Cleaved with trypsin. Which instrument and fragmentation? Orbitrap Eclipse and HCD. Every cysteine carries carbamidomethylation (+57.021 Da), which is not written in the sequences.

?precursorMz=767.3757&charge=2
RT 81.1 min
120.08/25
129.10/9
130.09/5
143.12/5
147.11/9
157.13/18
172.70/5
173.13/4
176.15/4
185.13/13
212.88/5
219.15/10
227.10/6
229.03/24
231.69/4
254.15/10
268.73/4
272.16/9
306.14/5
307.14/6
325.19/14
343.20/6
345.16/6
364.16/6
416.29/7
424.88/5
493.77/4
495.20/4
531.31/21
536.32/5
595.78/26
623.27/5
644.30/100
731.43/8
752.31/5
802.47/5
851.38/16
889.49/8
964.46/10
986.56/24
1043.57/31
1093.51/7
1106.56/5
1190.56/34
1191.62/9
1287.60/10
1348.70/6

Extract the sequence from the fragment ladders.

Precursor m/z 767.3757, charge 2+, neutral mass 1532.737 Da.

Take water plus a proton (19.018) as the start and read the y series from the C-terminus:
y1 147.11: +128.09 = K
y2 307.14: +160.03 = C(+57.02)
y3 364.16: +57.02 = G
y5 623.27: +259.11 = a gap (could be C(+57.02) + V, or M + Q, in either order)
y6 752.31: +129.04 = E
y7 851.38: +99.07 = V
y8 964.46: +113.08 = L/I
y9 1093.51: +129.05 = E
y10 1190.56: +97.05 = P
y11 1287.60: +97.04 = P
Gap between the last y ion and the whole peptide (MH+): 246.14 = a gap (could be F + V, in either order)

Reading, N- to C-terminus: <gap 246.14>PPELVE<gap 259.11>GCK (unresolved stretches are given as masses). Read L as L or I.

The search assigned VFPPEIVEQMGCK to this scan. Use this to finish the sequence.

246.14: VF, 246.137 by calculation
259.11: QM, 259.099 by calculation
The peptide's calculated mass is 1532.737 Da.

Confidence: confident, 99%
Interpreted peaks: y(1) = 147.11, y(2) = 307.14, y(3) = 364.16, y(5) = 623.27, y(6) = 752.31, y(7) = 851.38, y(8) = 964.46, y(9) = 1093.51, y(10) = 1190.56, y(10)++ = 595.78, y(11) = 1287.60, y(11)++ = 644.30, y(1)-H2O = 129.10, y(1)-NH3 = 130.09, a(2) = 219.15, internal PE = 227.10, F immonium = 120.08